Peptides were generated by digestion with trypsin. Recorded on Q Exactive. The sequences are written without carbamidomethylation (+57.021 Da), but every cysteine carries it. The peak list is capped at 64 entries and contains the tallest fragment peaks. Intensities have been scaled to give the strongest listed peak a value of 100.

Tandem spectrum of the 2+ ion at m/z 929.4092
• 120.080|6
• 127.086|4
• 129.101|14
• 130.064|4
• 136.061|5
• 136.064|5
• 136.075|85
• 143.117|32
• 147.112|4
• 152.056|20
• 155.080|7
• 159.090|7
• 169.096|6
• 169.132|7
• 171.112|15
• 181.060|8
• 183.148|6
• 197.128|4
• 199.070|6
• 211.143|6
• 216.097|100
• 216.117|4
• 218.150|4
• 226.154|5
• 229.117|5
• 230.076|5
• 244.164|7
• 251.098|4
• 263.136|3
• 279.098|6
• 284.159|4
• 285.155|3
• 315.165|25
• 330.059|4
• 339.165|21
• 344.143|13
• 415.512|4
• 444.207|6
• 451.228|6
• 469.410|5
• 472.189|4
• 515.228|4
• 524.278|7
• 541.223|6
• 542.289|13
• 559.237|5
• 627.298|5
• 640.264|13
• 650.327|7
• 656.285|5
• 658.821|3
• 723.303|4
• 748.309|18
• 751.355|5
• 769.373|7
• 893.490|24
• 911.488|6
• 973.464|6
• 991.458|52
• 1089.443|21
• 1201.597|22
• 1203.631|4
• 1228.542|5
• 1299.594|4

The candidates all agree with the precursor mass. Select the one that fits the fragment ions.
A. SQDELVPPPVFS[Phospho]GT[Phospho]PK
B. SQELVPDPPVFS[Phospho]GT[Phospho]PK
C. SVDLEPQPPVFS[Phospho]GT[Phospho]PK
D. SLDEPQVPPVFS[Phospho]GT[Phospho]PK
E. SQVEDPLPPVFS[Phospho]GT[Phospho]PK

The answer is SQVEDPLPPVFS[Phospho]GT[Phospho]PK, option E. How many b and y ions match? 5 for A, 5 for B, 4 for C, 4 for D and 10 for E.

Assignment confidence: confident
Matched peaks:
216.097 b2
991.458 y9-H3PO4
315.165 b3
1201.597 y11-H3PO4
1089.443 y9
129.101 y1-H2O
344.143 internal-VED
769.373 b7
244.164 y2
199.070 b2-NH3
541.223 b5-H2O
444.207 b4
120.080 imm. F
656.285 b6
226.154 y2-H2O
751.355 b7-H2O
559.237 b5
1299.594 y11
147.112 y1
658.821 y12-H3PO4²⁺